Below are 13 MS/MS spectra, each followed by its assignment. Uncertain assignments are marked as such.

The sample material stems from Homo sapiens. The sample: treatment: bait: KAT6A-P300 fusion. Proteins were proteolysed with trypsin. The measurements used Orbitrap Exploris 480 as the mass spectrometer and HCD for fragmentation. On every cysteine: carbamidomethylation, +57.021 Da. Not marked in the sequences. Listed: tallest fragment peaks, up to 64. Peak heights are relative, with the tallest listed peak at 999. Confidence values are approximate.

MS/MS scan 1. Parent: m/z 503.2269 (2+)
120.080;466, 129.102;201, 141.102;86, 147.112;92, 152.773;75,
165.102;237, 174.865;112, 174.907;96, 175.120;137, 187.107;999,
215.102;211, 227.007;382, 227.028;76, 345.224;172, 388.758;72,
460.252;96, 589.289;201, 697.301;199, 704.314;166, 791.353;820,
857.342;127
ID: DVSDEDVAR, high
Calculated mass: 1004.4411 Da
Peaks accounted for:
| m/z | ion |
|---|---|
| 187.107 | a2 |
| 791.353 | y7 |
| 215.102 | b2 |
| 589.289 | y5 |
| 345.224 | y3 |
| 704.314 | y6 |
| 175.120 | y1 |
| 460.252 | y4 |

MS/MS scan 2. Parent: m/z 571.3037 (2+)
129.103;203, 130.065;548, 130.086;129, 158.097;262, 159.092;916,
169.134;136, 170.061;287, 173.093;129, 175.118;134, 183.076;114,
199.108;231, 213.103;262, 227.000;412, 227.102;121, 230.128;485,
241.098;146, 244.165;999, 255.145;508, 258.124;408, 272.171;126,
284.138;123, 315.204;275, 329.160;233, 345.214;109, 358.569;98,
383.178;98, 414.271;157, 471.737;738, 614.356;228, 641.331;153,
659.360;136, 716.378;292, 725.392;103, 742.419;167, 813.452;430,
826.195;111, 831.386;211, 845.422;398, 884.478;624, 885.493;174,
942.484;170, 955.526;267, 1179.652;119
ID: WAAAQAEVAPK, high
Calculated mass: 1140.5928 Da
Peaks accounted for:
| m/z | ion |
|---|---|
| 244.165 | y2 |
| 159.092 | W immonium |
| 884.478 | y9 |
| 230.128 | a2 |
| 813.452 | y8 |
| 258.124 | b2 |
| 315.204 | y3 |
| 955.526 | y10 |
| 329.160 | b3 |
| 614.356 | y6 |
| 129.103 | y1-H2O |
| 742.419 | y7 |
| 414.271 | y4 |
| 130.086 | y1-NH3 |
| 725.392 | y7-NH3 |

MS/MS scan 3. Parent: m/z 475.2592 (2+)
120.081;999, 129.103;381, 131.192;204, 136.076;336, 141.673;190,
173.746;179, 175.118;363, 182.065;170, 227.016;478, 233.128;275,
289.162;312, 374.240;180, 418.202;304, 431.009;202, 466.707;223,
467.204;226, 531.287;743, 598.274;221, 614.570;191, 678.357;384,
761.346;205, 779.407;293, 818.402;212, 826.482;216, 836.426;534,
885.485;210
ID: LGTFLENR, high
Calculated mass: 948.5029 Da
Peaks accounted for:
| m/z | ion |
|---|---|
| 120.081 | F immonium |
| 531.287 | y4 |
| 836.426 | y7 |
| 678.357 | y5 |
| 175.118 | y1 |
| 289.162 | y2 |
| 418.202 | y3 |
| 779.407 | y6 |
| 818.402 | y7-H2O |

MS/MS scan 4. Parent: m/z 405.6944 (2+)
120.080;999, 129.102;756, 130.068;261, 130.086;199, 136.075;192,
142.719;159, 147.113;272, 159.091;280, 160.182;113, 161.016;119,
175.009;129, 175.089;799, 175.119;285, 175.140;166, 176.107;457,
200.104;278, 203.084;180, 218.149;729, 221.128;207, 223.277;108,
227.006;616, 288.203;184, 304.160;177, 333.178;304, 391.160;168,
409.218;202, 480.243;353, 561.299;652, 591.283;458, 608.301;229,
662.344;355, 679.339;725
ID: MAQFDAK, high
Calculated mass: 809.3742 Da
Peaks accounted for:
| m/z | ion |
|---|---|
| 120.080 | F immonium |
| 175.089 | a2 |
| 129.102 | y1-H2O |
| 218.149 | y2 |
| 679.339 | y6 |
| 480.243 | y4 |
| 333.178 | y3 |
| 200.104 | int(AQ) |
| 147.113 | y1 |
| 608.301 | y5 |
| 130.086 | y1-NH3 |
| 203.084 | b2 |
| 391.160 | int(QFD) |

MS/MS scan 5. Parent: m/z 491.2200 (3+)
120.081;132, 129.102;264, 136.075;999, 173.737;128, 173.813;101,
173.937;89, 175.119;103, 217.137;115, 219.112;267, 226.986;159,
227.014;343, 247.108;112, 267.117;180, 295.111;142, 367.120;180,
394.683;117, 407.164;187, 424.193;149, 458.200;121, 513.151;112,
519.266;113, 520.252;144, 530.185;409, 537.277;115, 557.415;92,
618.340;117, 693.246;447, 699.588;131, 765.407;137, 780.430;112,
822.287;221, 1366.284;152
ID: unknown

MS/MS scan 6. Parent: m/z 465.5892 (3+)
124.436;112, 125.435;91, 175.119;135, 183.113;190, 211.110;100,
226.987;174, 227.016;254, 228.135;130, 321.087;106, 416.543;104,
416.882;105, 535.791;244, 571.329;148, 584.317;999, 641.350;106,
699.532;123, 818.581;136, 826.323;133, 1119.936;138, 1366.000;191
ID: not identified

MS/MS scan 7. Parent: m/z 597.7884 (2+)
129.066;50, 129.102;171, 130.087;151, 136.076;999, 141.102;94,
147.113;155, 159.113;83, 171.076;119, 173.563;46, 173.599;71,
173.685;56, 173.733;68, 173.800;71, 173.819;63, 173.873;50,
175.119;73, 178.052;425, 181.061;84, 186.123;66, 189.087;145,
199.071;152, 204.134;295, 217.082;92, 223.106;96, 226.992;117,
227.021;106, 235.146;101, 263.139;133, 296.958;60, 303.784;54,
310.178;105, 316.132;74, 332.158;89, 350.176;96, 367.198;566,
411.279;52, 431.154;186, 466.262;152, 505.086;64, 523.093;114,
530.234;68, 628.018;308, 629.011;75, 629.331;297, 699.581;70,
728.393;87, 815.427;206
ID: unknown

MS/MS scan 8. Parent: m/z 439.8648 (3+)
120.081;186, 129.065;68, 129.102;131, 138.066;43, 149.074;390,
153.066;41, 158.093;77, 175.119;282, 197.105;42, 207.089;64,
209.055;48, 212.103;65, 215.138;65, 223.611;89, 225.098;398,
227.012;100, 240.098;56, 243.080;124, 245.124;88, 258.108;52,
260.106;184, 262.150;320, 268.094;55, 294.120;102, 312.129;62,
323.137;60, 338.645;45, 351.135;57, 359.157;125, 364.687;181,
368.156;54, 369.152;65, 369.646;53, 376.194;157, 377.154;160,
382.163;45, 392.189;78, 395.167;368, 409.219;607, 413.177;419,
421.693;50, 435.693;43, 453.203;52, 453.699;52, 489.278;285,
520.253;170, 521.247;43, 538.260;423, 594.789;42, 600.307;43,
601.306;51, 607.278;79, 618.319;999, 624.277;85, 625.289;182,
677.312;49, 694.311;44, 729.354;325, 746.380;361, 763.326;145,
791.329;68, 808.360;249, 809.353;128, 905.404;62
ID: no confident match

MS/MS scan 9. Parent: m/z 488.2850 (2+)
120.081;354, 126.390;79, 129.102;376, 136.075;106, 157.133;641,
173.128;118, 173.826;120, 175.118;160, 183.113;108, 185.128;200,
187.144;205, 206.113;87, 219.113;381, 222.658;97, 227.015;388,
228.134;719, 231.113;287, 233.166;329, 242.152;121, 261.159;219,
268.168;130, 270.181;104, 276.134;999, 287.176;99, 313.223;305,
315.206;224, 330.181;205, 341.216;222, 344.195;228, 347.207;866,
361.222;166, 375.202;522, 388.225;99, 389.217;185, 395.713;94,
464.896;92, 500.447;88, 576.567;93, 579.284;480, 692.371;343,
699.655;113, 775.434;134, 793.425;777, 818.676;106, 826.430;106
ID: unassigned

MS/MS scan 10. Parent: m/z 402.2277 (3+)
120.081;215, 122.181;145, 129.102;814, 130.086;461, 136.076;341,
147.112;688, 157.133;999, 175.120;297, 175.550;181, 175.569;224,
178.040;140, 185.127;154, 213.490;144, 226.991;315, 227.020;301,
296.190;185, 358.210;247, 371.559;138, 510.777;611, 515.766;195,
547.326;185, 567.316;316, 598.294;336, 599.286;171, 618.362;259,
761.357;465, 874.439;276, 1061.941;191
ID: no peptide assigned

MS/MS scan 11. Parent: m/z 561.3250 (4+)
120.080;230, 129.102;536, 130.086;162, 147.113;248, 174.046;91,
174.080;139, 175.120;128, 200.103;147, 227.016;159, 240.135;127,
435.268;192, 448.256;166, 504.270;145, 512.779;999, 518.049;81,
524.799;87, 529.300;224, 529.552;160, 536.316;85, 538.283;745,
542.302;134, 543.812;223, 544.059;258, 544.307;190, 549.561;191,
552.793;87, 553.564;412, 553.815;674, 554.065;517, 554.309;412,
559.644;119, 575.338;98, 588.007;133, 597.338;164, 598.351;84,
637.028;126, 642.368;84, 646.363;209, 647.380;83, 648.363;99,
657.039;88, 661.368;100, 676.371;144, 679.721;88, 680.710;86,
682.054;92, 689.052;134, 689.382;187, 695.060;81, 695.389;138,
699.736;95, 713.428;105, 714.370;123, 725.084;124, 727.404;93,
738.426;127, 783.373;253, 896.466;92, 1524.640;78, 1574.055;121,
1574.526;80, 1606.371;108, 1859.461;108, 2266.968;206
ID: no peptide assigned

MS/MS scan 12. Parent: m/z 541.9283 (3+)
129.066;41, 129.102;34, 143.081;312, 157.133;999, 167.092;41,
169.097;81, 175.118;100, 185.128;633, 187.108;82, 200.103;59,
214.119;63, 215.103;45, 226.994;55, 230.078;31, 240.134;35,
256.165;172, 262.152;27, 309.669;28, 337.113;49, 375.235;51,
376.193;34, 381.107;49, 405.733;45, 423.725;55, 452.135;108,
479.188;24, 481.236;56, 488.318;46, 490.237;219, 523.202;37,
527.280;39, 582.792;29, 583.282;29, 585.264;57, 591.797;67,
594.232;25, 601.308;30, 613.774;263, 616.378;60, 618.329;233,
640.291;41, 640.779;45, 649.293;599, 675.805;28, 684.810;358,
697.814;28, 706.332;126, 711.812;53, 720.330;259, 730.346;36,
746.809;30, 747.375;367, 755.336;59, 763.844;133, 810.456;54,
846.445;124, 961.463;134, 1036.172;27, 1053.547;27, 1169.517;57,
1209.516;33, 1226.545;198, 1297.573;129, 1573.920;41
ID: not identified

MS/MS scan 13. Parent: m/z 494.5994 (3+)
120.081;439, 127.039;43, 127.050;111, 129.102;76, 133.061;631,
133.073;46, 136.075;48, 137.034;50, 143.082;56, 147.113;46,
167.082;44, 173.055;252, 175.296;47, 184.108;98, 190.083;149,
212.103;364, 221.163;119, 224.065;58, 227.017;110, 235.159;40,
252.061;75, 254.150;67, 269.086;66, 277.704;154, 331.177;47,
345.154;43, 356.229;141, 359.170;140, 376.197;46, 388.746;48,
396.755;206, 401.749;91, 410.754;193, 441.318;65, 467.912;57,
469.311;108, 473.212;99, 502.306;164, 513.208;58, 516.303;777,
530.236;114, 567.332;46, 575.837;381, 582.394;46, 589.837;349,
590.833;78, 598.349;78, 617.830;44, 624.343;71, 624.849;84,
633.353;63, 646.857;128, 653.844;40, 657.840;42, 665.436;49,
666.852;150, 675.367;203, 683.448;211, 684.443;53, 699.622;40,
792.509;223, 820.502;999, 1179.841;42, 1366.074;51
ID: unknown